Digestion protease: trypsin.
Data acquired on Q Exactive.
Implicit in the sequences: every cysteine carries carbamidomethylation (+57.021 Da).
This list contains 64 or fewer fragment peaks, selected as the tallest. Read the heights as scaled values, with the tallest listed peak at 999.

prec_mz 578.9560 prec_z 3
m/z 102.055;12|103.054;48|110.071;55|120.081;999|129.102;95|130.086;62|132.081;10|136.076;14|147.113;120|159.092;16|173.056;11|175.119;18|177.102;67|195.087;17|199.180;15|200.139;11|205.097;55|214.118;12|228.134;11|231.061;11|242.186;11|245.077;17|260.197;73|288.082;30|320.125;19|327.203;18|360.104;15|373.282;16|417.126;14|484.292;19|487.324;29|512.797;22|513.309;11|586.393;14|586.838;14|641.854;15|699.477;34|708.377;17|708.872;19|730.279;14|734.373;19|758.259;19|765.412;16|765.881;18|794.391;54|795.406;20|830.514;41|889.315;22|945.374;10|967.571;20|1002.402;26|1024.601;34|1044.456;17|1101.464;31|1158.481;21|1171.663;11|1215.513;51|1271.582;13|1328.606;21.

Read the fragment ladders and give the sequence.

Neutral precursor mass: 1733.846 Da, from m/z 578.9560 at charge 3+.

From a start of water plus a proton (19.018), the y ions read from the C-terminal end:
y1 147.113: +128.095 = K
y2 260.197: +113.084 = L/I
y3 373.282: +113.085 = L/I
y4 487.324: +114.042 = N
y5 586.393: +99.069 = V
y6 699.477: +113.084 = L/I
y7 830.514: +131.037 = M
y8 967.571: +137.057 = H
y9 1024.601: +57.030 = G
y10 1171.663: +147.062 = F
From the end of the y ladder to the whole peptide (MH+): 563.19 = unidentified residues

From the N-terminus, the b series, with one proton (1.007) as its origin:
b2 205.097: +204.090 = possibly F + G (order not shown)
b3 320.125: +115.028 = D

b 320.125 plus y 1171.663 differs from the neutral mass plus two protons by 244.07 = possibly D + E, or M(+15.99) + P (order not shown)

Sequence with mass gaps: {204.090}D{244.07}FGHMLVNLLK. Leu and Ile weigh the same, so both are written L.

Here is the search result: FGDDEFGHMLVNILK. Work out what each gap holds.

FG weighs 204.090, for the gap of 204.090.
DE weighs 244.070, for the gap of 244.07.
Its calculated mass is 1733.845 Da, and the precursor gives 1733.846.

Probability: 0.99
What each peak is: 120.081 imm F; 147.113 y1; 129.102 y1-H2O; 260.197 y2; 177.102 a2; 130.086 y1-NH3; 205.097 b2; 110.071 imm H; 794.391 y14^2; 830.514 y7; 1024.601 y9; 699.477 y6; 288.082 int. GDD; 487.324 y4; 512.797 y9^2; 967.571 y8; 320.125 b3; 484.292 y8^2; 708.872 y12^2+i; 765.881 y13^2; 327.203 int. LVN; 708.377 y12^2; 195.087 int. GH; 245.077 int. DE; 373.282 y3; 641.854 y11-H2O^2; 360.104 int. DDE; 417.126 int. GDDE; 586.393 y5; 214.118 int. VN; 102.055 imm E; 228.134 int. NI; 242.186 y2-H2O; 173.056 int. GD; 200.139 int. NI-CO; 231.061 int. DD; 1171.663 y10